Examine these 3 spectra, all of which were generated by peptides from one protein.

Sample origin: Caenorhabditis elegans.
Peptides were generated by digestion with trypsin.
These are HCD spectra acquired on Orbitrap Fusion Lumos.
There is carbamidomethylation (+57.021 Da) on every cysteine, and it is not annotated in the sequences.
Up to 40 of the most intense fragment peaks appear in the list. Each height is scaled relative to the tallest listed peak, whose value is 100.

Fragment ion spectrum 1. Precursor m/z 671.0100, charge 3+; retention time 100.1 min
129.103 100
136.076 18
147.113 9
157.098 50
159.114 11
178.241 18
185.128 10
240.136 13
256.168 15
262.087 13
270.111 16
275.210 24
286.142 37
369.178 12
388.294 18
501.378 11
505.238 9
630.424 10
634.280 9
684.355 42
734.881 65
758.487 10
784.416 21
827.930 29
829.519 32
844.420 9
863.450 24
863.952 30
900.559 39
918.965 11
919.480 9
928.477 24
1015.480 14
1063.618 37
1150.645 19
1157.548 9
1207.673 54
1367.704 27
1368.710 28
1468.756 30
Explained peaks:
a2 129.10
y13++ 734.88
y11 1207.67
b2 157.10
y12++ 684.36
y8 900.56
y9 1063.62
b3 286.14
y7 829.52
y13 1468.76
y16++ isotope 863.95
y15++ 827.93
y12 isotope 1368.71
y12 1367.70
y2 275.21
y16++ 863.45
y14++ 784.42
y10 1150.65
y3 388.29
immonium Y 136.08
internal TC 262.09
y4 501.38
y17-H2O++ 918.97
y6 758.49
y5 630.42
y1 147.11
Top candidate: GVEASVTCGSYAAQEIIKK - 0.99

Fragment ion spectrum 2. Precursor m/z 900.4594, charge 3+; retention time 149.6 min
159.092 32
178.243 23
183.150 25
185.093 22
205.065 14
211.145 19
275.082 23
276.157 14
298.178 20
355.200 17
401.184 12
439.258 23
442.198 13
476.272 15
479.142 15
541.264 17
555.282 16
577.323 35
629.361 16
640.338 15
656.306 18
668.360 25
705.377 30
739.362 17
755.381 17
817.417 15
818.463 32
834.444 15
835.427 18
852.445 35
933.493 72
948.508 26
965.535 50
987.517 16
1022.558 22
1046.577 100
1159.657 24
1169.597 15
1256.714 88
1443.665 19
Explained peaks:
y9 1046.58
y11 1256.71
y8 933.49
b9 965.54
y5 577.32
b8 852.45
y7 818.46
y6 705.38
b9-NH3 948.51
internal PL-CO 183.15
internal PENTLI 668.36
y10 1159.66
internal PLLD 439.26
internal CN 275.08
b10 1022.56
b2 185.09
b3 298.18
b13 1443.67
internal PL 211.15
b8-NH3 835.43
b7 739.36
internal PENTL 555.28
y4 476.27
b11 1169.60
internal GM(ox)CN 479.14
b8-H2O 834.44
internal GM(ox) 205.07
y2 276.16
internal PENT 442.20
Top candidate: SPLPENTLIGM(ox)CNPLLDIQTTVEK - 0.99

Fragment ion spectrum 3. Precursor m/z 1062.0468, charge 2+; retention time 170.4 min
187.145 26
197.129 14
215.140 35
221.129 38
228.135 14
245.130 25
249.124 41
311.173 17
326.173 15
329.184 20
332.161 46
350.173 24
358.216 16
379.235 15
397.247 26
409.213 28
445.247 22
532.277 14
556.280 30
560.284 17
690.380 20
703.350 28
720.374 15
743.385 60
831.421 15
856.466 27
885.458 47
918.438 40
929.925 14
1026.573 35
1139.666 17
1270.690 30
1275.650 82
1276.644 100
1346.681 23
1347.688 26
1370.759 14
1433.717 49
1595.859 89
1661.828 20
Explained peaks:
y10 isotope 1276.64
y10 1275.65
y12 1433.72
b3-H2O 332.16
b2 249.12
y7 918.44
a2 221.13
y4 556.28
y3 409.21
y5 703.35
y11 isotope 1347.69
b3 350.17
y11 1346.68
b4-H2O 445.25
internal TLN 329.18
b6 690.38
internal TLN-H2O 311.17
internal PFI 358.22
b8-NH3 831.42
internal PFISQF 720.37
Top candidate: TFTLNLSAPFISQFFFDK - 0.99

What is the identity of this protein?
Adenosine kinase (adk-1, Q93934).

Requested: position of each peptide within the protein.
SPLPENTLIGMCNPLLDIQTTVEK (2-25), TFTLNLSAPFISQFFFDK (190-207), GVEASVTCGSYAAQEIIKK (312-330).

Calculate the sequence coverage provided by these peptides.
That is 61 of 342 residues, so 18%.